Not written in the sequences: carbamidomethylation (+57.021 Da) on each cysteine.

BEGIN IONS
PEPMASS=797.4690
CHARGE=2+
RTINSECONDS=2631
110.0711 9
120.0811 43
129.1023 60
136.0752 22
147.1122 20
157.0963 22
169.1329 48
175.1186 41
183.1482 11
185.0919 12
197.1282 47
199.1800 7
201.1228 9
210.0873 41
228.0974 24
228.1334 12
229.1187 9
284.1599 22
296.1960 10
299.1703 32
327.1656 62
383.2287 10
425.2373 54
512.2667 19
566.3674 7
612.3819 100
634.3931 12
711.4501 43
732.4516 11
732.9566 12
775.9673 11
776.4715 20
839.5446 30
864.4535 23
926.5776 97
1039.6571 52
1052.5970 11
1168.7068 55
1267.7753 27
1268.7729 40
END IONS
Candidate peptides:
- (carb)-SPVVELSKVPLVQR, secure
Modifications: carbamylation on the N-terminus | Organism: Homo sapiens | Precursor neutral mass: 1592.923 Da | Residues the ladder does not order: P10-Q13
Peak assignments:
m/z 169.1329: PV-28 internal
m/z 175.1186: y1
m/z 197.1282: PV internal
m/z 201.1228: LS internal
m/z 210.0873: b2-18
m/z 228.0974: b2
m/z 228.1334: VQ internal
m/z 229.1187: VE internal
m/z 296.1960: PVV internal
m/z 299.1703: a3
m/z 327.1656: b3
m/z 425.2373: PVVE internal
m/z 612.3819: y5
m/z 634.3931: y11^2
m/z 711.4501: y6
m/z 732.4516: y13^2
m/z 732.9566: y13^2+i
m/z 839.5446: y7
m/z 926.5776: y8
m/z 1039.6571: y9
m/z 1168.7068: y10
m/z 1267.7753: y11
m/z 1268.7729: y11+i

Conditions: Origin (species): Homo sapiens. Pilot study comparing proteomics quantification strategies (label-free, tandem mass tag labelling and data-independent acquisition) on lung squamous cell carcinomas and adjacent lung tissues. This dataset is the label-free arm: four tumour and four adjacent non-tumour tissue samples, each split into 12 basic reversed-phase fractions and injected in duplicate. Sample conditions: material: lung tissue; clinical group: lung squamous cell carcinoma tumor; method: label-free LC-MS/MS, Q Exactive, basic reversed-phase fractionation; fraction: bRPLC fraction 07. The proteins underwent trypsin digestion. For these spectra the fragmentation method was HCD.